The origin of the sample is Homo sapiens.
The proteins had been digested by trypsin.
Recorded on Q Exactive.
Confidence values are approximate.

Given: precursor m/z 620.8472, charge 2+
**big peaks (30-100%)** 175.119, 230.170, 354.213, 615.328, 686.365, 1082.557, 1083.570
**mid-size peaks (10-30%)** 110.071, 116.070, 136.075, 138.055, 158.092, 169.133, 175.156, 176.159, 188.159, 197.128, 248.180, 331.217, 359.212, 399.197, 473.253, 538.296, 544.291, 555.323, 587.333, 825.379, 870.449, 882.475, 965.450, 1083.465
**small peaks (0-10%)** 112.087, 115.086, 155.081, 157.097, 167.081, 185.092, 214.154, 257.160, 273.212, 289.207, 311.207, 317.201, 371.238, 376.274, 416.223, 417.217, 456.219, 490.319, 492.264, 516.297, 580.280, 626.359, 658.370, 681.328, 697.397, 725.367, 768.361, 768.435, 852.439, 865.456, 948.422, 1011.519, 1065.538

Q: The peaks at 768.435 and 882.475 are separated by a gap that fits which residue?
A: The residue matching the gap of 114.040 is asparagine (N), residue mass 114.043.

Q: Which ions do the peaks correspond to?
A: 175.119 y(1) +R; 371.238 y(3) +PV; 555.323 y(5) +PS; 626.359 y(6) +A; 697.397 y(7) +A; 768.435 y(8) +A; 882.475 y(9) +N; 359.212 b(1) +(tmt)-E; 473.253 b(2) +N; 544.291 b(3) +A; 615.328 b(4) +A; 686.365 b(5) +A; 870.449 b(7) +PS; 158.092 y(1)-NH3; 257.160 y(2)-NH3; 354.213 y(3)-NH3; 538.296 y(5)-NH3; 865.456 y(9)-NH3; 852.439 b(7)-H2O; 331.217 a(1); 516.297 a(3); 587.333 a(4); 658.370 a(5); 157.097 int PS-CO; 167.081 int PS-H2O; 169.133 int PV-CO; 185.092 int PS; 197.128 int PV; 112.087 R-NH3 immonium; 230.170 cleaved tag

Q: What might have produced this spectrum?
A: (tmt)-ENAAAPSPVR 99%

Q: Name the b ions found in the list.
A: b1, b2, b3, b4, b5 and b7.

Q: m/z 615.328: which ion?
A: You are looking at b(4) at m/z 615.328, which corresponds to the first 4 residues (ENAA), charge 1+.

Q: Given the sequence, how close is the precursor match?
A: The m/z should be 620.8460 in theory, so the error is +1.9 ppm.

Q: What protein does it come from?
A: Paralemmin-1 (PALM, O75781), residues 110 to 119.